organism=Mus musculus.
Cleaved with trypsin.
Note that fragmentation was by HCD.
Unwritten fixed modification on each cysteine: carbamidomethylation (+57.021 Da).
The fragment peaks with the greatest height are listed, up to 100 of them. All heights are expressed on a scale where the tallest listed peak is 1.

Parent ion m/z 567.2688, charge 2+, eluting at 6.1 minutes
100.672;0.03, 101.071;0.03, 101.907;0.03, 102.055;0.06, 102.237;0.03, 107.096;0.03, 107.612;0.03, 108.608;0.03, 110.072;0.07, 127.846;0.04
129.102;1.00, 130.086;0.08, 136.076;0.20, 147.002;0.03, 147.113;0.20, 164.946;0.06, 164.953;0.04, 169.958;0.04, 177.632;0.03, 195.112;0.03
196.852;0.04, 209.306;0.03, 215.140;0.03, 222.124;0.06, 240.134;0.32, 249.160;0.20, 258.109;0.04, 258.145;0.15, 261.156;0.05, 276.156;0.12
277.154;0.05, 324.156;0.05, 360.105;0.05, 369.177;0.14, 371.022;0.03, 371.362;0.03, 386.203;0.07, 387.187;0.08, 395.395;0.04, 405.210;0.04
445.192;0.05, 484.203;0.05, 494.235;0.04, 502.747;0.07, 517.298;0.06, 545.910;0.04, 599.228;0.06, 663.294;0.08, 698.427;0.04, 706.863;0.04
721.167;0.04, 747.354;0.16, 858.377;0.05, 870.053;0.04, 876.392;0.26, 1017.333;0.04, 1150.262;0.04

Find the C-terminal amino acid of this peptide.
Lysine (K).

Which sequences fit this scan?
EKEDDLQEK (confidence 99%)

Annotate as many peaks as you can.
129.102 = y1-H2O; 240.134 = b2-H2O; 876.392 = y7; 147.113 = y1; 747.354 = y6; 258.145 = b2; 369.177 = b3-H2O; 276.156 = y2; 387.187 = b3; 130.086 = y1-NH3; 502.747 = y8++; 386.203 = y3-H2O; 517.298 = y4; 102.055 = a1; 599.228 = b5-H2O; 858.377 = b7; 484.203 = b4-H2O; 360.105 = internal-EDD; 258.109 = internal-QE; 494.235 = y8-NH3++; 101.071 = immonium Q

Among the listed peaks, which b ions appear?
b2, b3 and b7.